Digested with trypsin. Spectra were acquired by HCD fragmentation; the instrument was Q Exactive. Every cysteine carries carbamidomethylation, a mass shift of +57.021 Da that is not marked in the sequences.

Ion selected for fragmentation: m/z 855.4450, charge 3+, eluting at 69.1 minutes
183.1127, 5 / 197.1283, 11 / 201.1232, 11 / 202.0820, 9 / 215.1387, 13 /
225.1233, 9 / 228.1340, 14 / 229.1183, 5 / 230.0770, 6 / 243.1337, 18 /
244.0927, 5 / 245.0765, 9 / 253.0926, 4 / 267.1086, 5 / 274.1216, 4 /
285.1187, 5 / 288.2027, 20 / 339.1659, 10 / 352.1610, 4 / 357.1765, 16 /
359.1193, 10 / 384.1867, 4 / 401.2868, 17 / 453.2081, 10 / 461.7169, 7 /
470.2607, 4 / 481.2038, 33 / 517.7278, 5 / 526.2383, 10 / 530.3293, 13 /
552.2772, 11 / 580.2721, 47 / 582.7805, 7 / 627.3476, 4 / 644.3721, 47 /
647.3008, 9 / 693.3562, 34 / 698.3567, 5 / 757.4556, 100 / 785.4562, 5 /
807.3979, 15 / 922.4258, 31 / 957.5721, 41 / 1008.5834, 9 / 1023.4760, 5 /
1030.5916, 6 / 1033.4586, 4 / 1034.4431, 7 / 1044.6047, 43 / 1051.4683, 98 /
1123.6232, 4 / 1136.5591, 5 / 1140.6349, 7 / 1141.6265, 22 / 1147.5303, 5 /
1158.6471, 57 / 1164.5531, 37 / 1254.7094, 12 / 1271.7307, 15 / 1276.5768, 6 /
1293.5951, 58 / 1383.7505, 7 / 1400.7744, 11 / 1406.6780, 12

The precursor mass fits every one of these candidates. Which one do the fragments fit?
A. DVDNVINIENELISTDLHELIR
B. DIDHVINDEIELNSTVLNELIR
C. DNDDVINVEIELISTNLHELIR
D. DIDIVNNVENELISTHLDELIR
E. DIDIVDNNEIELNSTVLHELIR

Candidate B. Matched b and y ions stand at 3 for A, 24 for B, 4 for C, 4 for D and 4 for E.

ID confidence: high
Annotation:
ion	m/z
a2	201.1232
internal NS	202.0820
internal EI-CO	215.1387
internal EI-H2O	225.1233
internal IN	228.1340
b2	229.1183
internal ND	230.0770
internal EI	243.1337
internal NE	244.0927
internal DE	245.0765
internal DH	253.0926
y2	288.2027
internal ELN-H2O	339.1659
internal DHV	352.1610
internal ELN	357.1765
internal NDE	359.1193
y3	401.2868
b8-NH3++	453.2081
b8++	461.7169
internal IELN	470.2607
b4	481.2038
b9-NH3++	517.7278
b9++	526.2383
y4	530.3293
a5	552.2772
b5	580.2721
b10++	582.7805
y5-NH3	627.3476
y5	644.3721
b11++	647.3008
b6	693.3562
y6	757.4556
b7	807.3979
b8	922.4258
y8	957.5721
a9	1023.4760
b9-H2O	1033.4586
b9-NH3	1034.4431
y9	1044.6047
b9	1051.4683
a10	1136.5591
y10-H2O	1140.6349
y10-NH3	1141.6265
b10-NH3	1147.5303
y10	1158.6471
b10	1164.5531
y11-NH3	1254.7094
y11	1271.7307
b11-NH3	1276.5768
b11	1293.5951
y12-NH3	1383.7505
y12	1400.7744
b12	1406.6780